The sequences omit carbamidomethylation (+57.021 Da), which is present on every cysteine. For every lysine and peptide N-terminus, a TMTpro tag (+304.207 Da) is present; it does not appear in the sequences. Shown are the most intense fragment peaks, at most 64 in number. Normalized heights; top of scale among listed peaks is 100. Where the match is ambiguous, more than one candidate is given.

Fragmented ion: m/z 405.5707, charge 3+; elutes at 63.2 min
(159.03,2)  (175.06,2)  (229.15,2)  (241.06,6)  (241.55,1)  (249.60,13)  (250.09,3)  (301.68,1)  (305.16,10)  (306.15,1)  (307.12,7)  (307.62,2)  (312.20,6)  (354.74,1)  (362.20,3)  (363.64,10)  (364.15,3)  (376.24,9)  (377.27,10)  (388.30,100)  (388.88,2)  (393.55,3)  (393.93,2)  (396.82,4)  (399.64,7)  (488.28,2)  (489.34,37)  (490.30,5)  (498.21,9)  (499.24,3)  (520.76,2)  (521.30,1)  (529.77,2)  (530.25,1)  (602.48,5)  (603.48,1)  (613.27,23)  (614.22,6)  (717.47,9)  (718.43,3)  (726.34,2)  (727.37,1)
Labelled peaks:
* 175.06 = y1 +R
* 312.20 = y2 +H
* 498.21 = y3 +W
* 249.60 = y3^2
* 613.27 = y4 +D
* 307.12 = y4^2
* 726.34 = y5 +I
* 363.64 = y5^2
* 376.24 = b1 +A
* 489.34 = b2 +I
* 602.48 = b3 +I
* 717.47 = b4 +D
* 520.76 = b6^2 +WH
* 159.03 = imm. W
* 490.30 = b2 M+1
* 499.24 = y3 M+1
* 603.48 = b3 M+1
* 614.22 = y4 M+1
* 718.43 = b4 M+1
* 727.37 = y5 M+1
Proposed peptide: AIIDWHR
Estimated confidence: confident, 99%
PTMs: only the fixed ones; Calculated monoisotopic mass: 1213.6892 Da; Matched intensity: 48%; Measured neutral mass: 1213.690 Da; Order not fixed by the main ion series: none

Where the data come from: Species of origin: Streptomyces formicae. Proteins were digested with trypsin. Data were collected with CID fragmentation on Orbitrap Eclipse. Fragment m/z values are accurate only to about 0.5.